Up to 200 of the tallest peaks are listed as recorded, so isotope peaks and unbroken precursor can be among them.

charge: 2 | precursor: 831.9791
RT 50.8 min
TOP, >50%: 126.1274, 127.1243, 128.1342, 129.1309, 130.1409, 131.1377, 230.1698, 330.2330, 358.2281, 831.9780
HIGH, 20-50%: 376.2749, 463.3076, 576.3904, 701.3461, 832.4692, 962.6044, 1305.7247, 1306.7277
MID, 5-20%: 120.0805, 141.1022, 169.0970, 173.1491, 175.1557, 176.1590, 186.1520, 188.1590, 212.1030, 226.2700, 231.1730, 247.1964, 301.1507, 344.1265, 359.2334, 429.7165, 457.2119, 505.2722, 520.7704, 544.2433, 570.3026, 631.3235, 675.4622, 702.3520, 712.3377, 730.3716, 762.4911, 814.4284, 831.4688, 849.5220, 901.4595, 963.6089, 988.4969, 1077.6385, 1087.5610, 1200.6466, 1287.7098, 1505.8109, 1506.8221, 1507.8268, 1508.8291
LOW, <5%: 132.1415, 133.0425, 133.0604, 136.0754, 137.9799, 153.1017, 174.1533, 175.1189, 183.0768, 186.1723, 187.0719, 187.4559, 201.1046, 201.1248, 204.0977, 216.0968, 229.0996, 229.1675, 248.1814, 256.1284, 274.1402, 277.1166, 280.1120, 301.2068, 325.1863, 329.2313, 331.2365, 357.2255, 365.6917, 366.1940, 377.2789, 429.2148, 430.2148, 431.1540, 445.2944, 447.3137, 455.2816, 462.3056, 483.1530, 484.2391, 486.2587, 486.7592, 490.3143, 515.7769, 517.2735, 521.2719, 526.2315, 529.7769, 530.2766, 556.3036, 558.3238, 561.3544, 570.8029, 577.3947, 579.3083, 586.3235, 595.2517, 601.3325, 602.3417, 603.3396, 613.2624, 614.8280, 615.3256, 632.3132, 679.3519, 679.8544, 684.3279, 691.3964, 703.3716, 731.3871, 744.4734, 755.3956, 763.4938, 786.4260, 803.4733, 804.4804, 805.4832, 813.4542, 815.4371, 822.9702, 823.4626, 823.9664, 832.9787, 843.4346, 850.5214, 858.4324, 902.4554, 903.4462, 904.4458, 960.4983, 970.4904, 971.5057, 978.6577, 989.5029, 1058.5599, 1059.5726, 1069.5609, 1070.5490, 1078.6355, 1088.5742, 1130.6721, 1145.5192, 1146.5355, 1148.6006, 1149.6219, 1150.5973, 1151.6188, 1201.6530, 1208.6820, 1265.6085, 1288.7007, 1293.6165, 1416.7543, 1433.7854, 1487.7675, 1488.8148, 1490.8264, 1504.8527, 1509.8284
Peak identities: 376.2749 y1 +K(tmt), 463.3076 y2 +S, 576.3904 y3 +I, 675.4622 y4 +V, 762.4911 y5 +S, 849.5220 y6 +S, 962.6044 y7 +L, 1077.6385 y8 +D, 1208.6820 y9 +M, 1305.7247 y10 +P, 358.2281 b1 +(tmt)-Q, 455.2816 b2 +P, 586.3235 b3 +M, 701.3461 b4 +D, 814.4284 b5 +L, 901.4595 b6 +S, 988.4969 b7 +S, 1087.5610 b8 +V, 1200.6466 b9 +I, 445.2944 y2-H2O, 744.4734 y5-H2O, 1287.7098 y10-H2O, 684.3279 b4-NH3, 970.4904 b7-H2O, 1069.5609 b8-H2O, 1070.5490 b8-NH3, 330.2330 a1, 558.3238 a3, 960.4983 a7, 1059.5726 a8, 822.9702 p-H2O++, 823.4626 p-NH3++, 831.9780 p++, 201.1046 int(PM-CO), 201.1248 int(LS), 229.0996 int(PM), 256.1284 int(SSV-H2O), 274.1402 int(SSV), 344.1265 int(PMD), 457.2119 int(PMDL), 544.2433 int(PMDLS), 230.1698 cleaved tag, 126.1274 tag reporter, 127.1243 tag reporter, 128.1342 tag reporter, 129.1309 tag reporter, 130.1409 tag reporter, 131.1377 tag reporter, 132.1415 tag reporter iso1, 231.1730 cleaved tag iso1, 331.2365 a1 iso1, 359.2334 b1 iso1, 377.2789 y1 iso1, 577.3947 y3 iso1, 702.3520 b4 iso1, 763.4938 y5 iso1, 815.4371 b5 iso1, 823.9664 p-NH3++ iso1, 850.5214 y6 iso1, 902.4554 b6 iso1, 963.6089 y7 iso1, 989.5029 b7 iso1, 1078.6355 y8 iso1, 1201.6530 b9 iso1, 1306.7277 y10 iso1
Proposed sequence: (tmt)-QPMDLSSVISK(tmt) (confidence 0.99)
PTMs: a TMT 6/10/11-plex tag on the N-terminus and a TMT 6/10/11-plex tag on K11
Formula: C67[13C]8H129N15[15N]2O22S
Share of listed intensity explained: 72%
Bonds covered: 10 of 10
From protein: ATPase family AAA domain-containing protein 2 (ATAD2, Q6PL18)
Location: 1027-1037
Organism: Homo sapiens
Observed mass: 1661.944 Da

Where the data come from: The analysed material came from Homo sapiens. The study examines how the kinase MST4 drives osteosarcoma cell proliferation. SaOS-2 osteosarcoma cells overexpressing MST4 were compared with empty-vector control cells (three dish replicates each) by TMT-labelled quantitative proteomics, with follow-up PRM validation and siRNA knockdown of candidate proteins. Conditions of this sample: strain: SaOS-2; material: osteosarcoma cells; tmt mix: MST4 overexpression and empty vector control, three replicates each. Proteins were proteolysed with trypsin. These are HCD spectra acquired on Orbitrap Fusion.